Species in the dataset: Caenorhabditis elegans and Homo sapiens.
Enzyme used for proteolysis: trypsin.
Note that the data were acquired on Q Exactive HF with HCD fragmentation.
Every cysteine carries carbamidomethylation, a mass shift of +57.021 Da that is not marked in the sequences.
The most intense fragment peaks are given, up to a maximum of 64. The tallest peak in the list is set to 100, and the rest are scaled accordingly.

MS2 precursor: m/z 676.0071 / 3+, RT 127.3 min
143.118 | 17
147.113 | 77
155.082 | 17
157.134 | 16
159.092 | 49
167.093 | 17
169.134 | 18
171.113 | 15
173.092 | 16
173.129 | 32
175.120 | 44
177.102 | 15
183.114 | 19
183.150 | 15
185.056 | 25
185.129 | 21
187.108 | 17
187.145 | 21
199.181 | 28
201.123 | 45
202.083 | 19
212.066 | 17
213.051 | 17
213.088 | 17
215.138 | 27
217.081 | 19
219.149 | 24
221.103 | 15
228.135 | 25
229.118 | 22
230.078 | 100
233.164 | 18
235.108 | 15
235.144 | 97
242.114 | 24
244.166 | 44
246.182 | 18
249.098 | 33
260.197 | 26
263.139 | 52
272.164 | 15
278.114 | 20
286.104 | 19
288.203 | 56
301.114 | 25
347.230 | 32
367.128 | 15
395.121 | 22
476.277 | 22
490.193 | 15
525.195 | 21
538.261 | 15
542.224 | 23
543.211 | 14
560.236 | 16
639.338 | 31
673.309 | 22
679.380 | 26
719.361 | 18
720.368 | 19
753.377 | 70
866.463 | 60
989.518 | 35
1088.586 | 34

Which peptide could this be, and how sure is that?
- DNATSAIATDSLINYETVK: 99%

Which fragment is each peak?
y1 at 147.113, a2 at 202.083, b2-H2O at 212.066, b2-NH3 at 213.051, b2 at 230.078, y2 at 246.182, internal SAI at 272.164, b3 at 301.114, y3 at 347.230, y4 at 476.277, b6-H2O at 542.224, b6-NH3 at 543.211, b6 at 560.236, y5 at 639.338, b7 at 673.309, y6 at 753.377, y7 at 866.463

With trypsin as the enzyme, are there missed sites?
Zero missed sites.

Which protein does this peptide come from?
Heavy metal tolerance factor 1 (hmt-1, G5EFD4, Caenorhabditis elegans), residues 405 to 423 (other genes whose proteins hold it: 1).